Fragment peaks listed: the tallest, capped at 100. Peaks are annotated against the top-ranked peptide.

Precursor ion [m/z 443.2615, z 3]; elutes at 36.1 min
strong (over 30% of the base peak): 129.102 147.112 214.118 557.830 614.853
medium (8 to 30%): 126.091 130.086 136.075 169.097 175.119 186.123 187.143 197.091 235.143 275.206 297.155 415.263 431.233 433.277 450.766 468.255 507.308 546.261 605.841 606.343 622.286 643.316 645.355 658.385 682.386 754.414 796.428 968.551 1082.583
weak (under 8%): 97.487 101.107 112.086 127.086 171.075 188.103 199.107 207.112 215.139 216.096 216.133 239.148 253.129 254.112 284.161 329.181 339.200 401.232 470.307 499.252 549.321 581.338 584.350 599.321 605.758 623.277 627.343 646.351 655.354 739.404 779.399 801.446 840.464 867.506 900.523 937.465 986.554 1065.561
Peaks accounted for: 147.112: y1, 275.206: y2, 433.277: y4, 645.355: y6, 401.232: y7^2, 900.523: y8, 450.766: y8^2, 507.308: y9^2, 557.830: y10^2, 614.853: y11^2, 214.118: b2, 129.102: y1-H2O, 130.086: y1-NH3, 415.263: y4-H2O, 627.343: y6-H2O, 549.321: y10-NH3^2, 605.841: y11-H2O^2, 606.343: y11-NH3^2, 197.091: b2-NH3, 297.155: b3-H2O, 468.255: b9-NH3^2, 186.123: a2, 187.143: internal-TL-CO, 188.103: internal-NT-CO, 215.139: internal-TL, 216.096: internal-NT, 329.181: internal-NTL, 470.307: internal-TLVR, 499.252: internal-PN[+0.9840]GTK, 101.107: imm K, 112.086: imm R-NH3
Candidates:
1. VNTLVRPN[+0.9840]GTKK	0.98
Theoretical neutral mass: 1326.7619 Da
Error: +0.5 ppm
Intensity explained: 66%
Bonds covered: 9 of 11
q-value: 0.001
From protein: Large ribosomal subunit protein uL23 (RPL25, P04456)
Species: Saccharomyces cerevisiae
Precursor neutral mass: 1326.763 Da
Order not fixed by the main ion series: P7-N8, G9-T10

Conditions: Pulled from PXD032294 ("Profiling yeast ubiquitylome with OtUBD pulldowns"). This one is from Saccharomyces cerevisiae. The sample: material: whole cell lysate, affinity pulldown eluate; medium: YPD; time: mid-exponential phase. Enzyme used for proteolysis: trypsin. The experiment used Q Exactive as its mass spectrometer.